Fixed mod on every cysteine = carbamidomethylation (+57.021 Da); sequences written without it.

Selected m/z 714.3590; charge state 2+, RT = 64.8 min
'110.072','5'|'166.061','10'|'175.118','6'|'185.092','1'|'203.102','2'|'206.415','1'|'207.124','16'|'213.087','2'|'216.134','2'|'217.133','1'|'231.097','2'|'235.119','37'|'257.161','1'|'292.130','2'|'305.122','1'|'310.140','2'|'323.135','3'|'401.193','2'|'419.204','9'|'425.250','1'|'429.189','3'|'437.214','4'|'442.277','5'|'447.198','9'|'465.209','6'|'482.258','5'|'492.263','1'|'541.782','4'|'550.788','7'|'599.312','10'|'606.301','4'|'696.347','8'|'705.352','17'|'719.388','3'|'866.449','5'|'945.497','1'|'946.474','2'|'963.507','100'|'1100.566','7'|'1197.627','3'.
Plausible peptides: {"ETPHPFINSMVR": "very strong"}
Modified residues: none
Precursor mass error: +0.5 ppm
Intensity explained: 84%
Bonds covered: 8 of 11
Source protein: Bifunctional cytochrome P450/NADPH--P450 reductase (BATR1942_01195, A0ABN3Z921)
Position in protein: 170-181
Neutral mass: 1426.703 Da
Peak labels: 175.118 y1, 492.263 y4, 606.301 y5, 719.388 y6, 866.449 y7, 963.507 y8, 482.258 y8(2+), 1100.566 y9, 550.788 y9(2+), 1197.627 y10, 599.312 y10(2+), 231.097 b2, 465.209 b4, 257.161 y2-NH3, 945.497 y8-H2O, 946.474 y8-NH3, 541.782 y9-H2O(2+), 213.087 b2-H2O, 310.140 b3-H2O, 447.198 b4-H2O, 203.102 a2, 437.214 a4, 705.352 p-H2O(2+), 207.124 PH-CO internal, 235.119 PH internal, 110.072 imm(H)

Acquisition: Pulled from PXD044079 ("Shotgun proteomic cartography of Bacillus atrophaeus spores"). The specimen is from Bacillus atrophaeus ATCC 9372. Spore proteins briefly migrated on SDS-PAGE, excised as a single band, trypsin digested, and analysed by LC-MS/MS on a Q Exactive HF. Experimental condition: strain: ATCC 9372; material: spores; extract: SDS-PAGE single band, trypsin digest. Enzymatic digestion was performed using trypsin. Instrument of acquisition: Q Exactive HF.